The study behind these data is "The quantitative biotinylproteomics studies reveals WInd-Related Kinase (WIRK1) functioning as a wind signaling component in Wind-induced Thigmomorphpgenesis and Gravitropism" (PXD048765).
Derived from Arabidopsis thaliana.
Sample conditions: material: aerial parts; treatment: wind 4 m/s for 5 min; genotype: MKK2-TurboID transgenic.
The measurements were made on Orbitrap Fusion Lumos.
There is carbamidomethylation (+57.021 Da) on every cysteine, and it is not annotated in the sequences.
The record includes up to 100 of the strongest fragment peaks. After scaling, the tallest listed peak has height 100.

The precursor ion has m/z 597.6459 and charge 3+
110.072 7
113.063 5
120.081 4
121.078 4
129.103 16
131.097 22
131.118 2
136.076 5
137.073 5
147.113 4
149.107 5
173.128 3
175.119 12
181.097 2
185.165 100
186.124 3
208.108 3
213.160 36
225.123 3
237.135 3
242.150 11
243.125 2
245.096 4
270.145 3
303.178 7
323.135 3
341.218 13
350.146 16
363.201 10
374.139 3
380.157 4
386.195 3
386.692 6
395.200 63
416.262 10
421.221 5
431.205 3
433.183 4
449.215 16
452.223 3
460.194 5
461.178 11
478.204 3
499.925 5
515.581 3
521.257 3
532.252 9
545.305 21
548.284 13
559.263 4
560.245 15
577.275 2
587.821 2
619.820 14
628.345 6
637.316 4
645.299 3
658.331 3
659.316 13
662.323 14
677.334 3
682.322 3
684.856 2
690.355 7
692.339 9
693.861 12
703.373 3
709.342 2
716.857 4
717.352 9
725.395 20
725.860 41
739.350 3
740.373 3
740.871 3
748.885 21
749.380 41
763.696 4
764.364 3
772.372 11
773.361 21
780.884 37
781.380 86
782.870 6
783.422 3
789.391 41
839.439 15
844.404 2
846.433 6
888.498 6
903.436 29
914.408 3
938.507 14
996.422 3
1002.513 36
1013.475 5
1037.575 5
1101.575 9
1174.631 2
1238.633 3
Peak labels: y1 +R (175.119), y2 +Q (303.178), y3 +I (416.262), y4 +E (545.305), y5 +M(+15.99) (692.339), y6 +P (789.391), y6++ (395.200), y7 +N (903.436), y7++ (452.223), y9 +VV (1101.575), y10 +H (1238.633), y10++ (619.820), y11++ +D (677.334), y12++ +P (725.860), y14++ +IQ (846.433), b2 +VI (213.160), b3 +Q (341.218), b6 +PDH (690.355), b8 +VV (888.498), y5-CH4SO (628.345), y6-CH4SO (725.395), y6-CH4SO++ (363.201), y6-H2O++ (386.195), y7-CH4SO (839.439), y8-CH4SO (938.507), y9-CH4SO (1037.575), y10-CH4SO (1174.631), y10-CH4SO++ (587.821), y12-CH4SO++ (693.861), y12-H2O++ (716.857), y12-NH3++ (717.352), y13-H2O++ (780.884), y13-NH3++ (781.380), a2 (185.165), internal HV (237.135), internal IQ (242.150), internal PM(+15.99) (245.096), internal PDH (350.146), internal PM(+15.99)E (374.139), internal PDHV (449.215), internal QPDH (478.204), internal PDHVV (548.284), internal PDHVVN (662.323), imm. H (110.072)
Candidates, best first:
1) VIQPDHVVNPM(+15.99)EIQR: firm, 99%
Mods: oxidation on M11
Mass error: +0.8 ppm
Bonds covered: 13 of 14
Order not fixed by the main ion series: none